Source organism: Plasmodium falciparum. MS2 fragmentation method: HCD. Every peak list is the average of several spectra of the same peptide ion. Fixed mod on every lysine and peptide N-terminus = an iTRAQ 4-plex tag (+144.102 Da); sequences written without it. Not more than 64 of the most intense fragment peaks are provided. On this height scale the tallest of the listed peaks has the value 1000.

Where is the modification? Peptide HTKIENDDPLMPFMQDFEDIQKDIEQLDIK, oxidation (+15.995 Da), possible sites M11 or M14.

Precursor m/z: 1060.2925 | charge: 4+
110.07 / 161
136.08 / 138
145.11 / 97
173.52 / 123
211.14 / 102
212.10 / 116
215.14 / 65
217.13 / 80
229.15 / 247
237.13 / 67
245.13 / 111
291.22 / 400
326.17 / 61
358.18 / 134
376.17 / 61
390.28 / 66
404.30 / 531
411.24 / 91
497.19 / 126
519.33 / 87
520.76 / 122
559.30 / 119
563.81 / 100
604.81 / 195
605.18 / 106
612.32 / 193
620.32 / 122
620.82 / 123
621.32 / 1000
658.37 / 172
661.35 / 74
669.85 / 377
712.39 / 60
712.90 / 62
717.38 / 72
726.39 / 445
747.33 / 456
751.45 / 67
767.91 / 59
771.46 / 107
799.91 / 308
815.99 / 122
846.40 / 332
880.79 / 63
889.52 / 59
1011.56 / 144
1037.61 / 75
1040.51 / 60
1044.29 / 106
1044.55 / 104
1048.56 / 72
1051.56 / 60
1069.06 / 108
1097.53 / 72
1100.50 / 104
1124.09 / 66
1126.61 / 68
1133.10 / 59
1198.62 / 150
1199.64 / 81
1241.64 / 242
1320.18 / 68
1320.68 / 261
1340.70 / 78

Supporting ion data: b11++ at 799.91, y19+++ at 880.79 and y17++ at 1198.62. Fit: M11, not M14. Site = M11; peptide = HTKIENDDPLM[Oxidation]PFMQDFEDIQKDIEQLDIK.

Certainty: strong, 95%
Matched peaks: {"y1": 291.22, "y2": 404.30, "y3": 519.33, "y6": 889.52, "y11++": 815.99, "y15++": 1069.06, "y16++": 1133.10, "y17++": 1198.62, "y19++": 1320.68, "y19+++": 880.79, "b7": 1126.61, "b7++": 563.81, "b8": 1241.64, "b8++": 621.32, "b9++": 669.85, "b10++": 726.39, "b11++": 799.91, "y16-H2O++": 1124.09, "b8-H2O++": 612.32, "b10-H2O++": 717.38, "p-CH4SO++++": 1044.29, "internal PL": 211.14, "internal PF-CO": 217.13, "internal PF": 245.13, "internal DPL": 326.17, "internal PLM[Oxidation]": 358.18, "internal PFM": 376.17, "imm H": 110.07, "tag ion": 145.11, "p-CH4SO++++ 13C": 1044.55}